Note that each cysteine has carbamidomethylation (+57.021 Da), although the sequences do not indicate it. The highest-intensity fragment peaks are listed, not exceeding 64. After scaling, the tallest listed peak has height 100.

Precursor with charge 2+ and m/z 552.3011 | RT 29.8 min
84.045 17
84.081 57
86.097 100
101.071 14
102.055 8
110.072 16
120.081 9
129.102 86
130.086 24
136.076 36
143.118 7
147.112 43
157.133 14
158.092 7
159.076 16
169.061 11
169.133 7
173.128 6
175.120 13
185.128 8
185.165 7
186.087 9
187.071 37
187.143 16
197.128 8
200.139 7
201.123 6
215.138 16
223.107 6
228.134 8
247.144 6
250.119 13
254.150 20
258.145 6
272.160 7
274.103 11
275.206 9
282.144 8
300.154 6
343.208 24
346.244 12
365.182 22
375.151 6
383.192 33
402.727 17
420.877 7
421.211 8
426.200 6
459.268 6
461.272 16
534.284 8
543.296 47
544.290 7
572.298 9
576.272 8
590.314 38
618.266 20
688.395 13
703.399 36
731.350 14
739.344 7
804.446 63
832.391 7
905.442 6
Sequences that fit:
1) EGITLEDAKK (near certain)
Elemental formula: C47H82N12O18
Explained intensity: 66%
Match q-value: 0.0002
Stretches of unproven order: E1-G2
Identified fragments: 84.045 immonium E-H2O | 84.081 immonium K-NH3 | 86.097 immonium L/I | 102.055 a1 | 129.102 y1-H2O | 130.086 y1-NH3 | 147.112 y1 | 159.076 a2 | 169.061 b2-H2O | 187.071 b2 | 187.143 int(IT-CO) | 197.128 int(IT-H2O) | 200.139 int(AK) | 215.138 int(IT) | 272.160 a3 | 275.206 y2 | 282.144 b3-H2O | 300.154 b3 | 346.244 y3 | 383.192 b4-H2O | 402.727 y7++ | 459.268 y8++ | 461.272 y4 | 543.296 precursor-H2O++ | 572.298 y5-H2O | 590.314 y5 | 703.399 y6 | 804.446 y7

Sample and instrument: Enzyme used for proteolysis: trypsin.